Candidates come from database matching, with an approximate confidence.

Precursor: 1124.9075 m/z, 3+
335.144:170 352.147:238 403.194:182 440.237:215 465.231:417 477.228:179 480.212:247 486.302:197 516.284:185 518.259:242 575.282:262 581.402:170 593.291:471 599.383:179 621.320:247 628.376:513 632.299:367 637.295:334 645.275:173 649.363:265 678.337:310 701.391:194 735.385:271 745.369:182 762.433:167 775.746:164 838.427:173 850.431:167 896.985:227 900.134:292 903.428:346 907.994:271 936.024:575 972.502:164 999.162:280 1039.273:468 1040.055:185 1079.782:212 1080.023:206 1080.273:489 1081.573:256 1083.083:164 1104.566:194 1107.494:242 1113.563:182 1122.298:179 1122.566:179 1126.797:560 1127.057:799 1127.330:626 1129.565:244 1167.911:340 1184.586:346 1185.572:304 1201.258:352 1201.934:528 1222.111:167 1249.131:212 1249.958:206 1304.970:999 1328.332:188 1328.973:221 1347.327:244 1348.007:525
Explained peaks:
y(4) 486.302
y(5) 599.383
y(10) 1104.566
y(11)++ 621.320
y(13)++ 678.337
y(23)++ 1184.586
b(4) 465.231
b(6) 649.363
b(7) 762.433
y(22)-H2O++ 1127.057
Proposed sequence: TYLSLALDKPAN[+0.9840]DISAMVIGGHGDTTMIPLTR
Match confidence: 55%
Also possible: none found

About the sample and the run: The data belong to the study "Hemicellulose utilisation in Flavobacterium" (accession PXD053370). The sample material stems from Flavobacterium sp. F52. Sample conditions: strain: DSM2064 (UW101); material: whole cells; medium: minimal A medium with xyloglucan. The protein sample was treated with trypsin for digestion. The instrument in this experiment was Orbitrap Fusion.